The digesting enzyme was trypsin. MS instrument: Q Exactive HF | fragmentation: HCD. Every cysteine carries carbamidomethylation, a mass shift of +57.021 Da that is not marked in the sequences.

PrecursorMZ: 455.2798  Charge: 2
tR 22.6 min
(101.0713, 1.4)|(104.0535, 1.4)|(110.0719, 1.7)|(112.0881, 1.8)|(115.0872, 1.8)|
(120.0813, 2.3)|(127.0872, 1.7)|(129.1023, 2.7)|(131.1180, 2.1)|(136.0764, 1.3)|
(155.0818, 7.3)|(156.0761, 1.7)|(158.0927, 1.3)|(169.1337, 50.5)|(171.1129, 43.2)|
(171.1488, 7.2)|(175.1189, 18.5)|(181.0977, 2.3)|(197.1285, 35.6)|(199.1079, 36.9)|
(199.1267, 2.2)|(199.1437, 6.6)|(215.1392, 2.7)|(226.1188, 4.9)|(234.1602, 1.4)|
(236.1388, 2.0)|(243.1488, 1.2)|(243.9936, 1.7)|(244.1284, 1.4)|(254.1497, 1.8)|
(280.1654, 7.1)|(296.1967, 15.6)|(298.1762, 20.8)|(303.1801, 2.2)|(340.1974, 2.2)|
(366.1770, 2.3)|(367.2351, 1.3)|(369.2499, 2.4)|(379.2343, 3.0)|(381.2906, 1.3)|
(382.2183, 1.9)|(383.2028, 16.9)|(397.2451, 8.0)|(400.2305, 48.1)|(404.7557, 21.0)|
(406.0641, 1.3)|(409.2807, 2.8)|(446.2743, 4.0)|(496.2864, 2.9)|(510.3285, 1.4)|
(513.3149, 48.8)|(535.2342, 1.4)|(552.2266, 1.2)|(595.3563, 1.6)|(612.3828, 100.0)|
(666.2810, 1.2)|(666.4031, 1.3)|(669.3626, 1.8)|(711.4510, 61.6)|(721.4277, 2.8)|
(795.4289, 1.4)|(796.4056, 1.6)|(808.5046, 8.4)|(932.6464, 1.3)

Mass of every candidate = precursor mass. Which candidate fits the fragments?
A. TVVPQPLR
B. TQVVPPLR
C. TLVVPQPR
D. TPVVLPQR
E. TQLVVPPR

D fits best. Tally of matched b and y ions: 5 for A, 3 for B, 6 for C, 12 for D and 3 for E.

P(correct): 0.99
Peak identities:
* 101.0713 = immonium Q
* 112.0881 = immonium R-NH3
* 158.0927 = y1-NH3
* 169.1337 = int(PV-CO)
* 171.1129 = a2
* 171.1488 = int(VV-CO)
* 175.1189 = y1
* 181.0977 = b2-H2O
* 197.1285 = int(PV)
* 199.1079 = b2
* 199.1437 = int(VV)
* 226.1188 = int(PQ)
* 280.1654 = b3-H2O
* 296.1967 = int(PVV)
* 298.1762 = b3
* 303.1801 = y2
* 369.2499 = a4
* 379.2343 = b4-H2O
* 382.2183 = y3-H2O
* 383.2028 = y3-NH3
* 397.2451 = b4
* 400.2305 = y3
* 404.7557 = y7 2+
* 409.2807 = int(PVVL)
* 446.2743 = precursor-H2O 2+
* 496.2864 = y4-NH3
* 510.3285 = b5
* 513.3149 = y4
* 595.3563 = y5-NH3
* 612.3828 = y5
* 711.4510 = y6
* 808.5046 = y7